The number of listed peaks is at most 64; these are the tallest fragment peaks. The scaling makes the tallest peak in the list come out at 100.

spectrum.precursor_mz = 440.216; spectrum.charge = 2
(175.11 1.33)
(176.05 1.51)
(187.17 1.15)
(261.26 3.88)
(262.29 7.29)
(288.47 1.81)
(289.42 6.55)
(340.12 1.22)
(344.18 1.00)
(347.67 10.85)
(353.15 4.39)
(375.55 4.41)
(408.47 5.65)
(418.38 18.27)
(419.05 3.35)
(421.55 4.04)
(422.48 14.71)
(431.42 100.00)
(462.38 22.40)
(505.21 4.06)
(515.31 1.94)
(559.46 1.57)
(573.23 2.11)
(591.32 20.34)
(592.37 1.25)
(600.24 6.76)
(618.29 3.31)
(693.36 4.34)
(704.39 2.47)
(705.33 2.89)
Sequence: [Formyl]-M[Oxidation]LESLSR
Assignment confidence: 90%
Also possible: none in contention
PTMs: formylation on the N-terminus and oxidation on M1 | Protein: NADH dehydrogenase subunit 5 (ndhF, P73395) | Taxon: Synechocystis sp. | Precursor neutral mass: 878.417 Da | Residues the ladder does not order: none
Identified fragments: 175.11 is y1; 262.29 is y2; 462.38 is y4; 591.32 is y5; 704.39 is y6; 176.05 is b1; 418.38 is b3; 505.21 is b4; 618.29 is b5; 705.33 is b6; 573.23 is y5-H2O; 600.24 is b5-H2O; 261.26 is a2; 431.42 is parent-H2O^2; 592.37 is y5 13C

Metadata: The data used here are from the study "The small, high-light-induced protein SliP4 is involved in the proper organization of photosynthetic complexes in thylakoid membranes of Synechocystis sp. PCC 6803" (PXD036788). Sample organism: Synechocystis sp. PCC 6803. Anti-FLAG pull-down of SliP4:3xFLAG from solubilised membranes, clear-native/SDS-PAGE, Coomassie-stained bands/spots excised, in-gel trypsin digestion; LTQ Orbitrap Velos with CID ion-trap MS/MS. Enzyme used for proteolysis: trypsin. Measured on LTQ Orbitrap Velos. The fragment scans are low resolution (about ±0.5 m/z).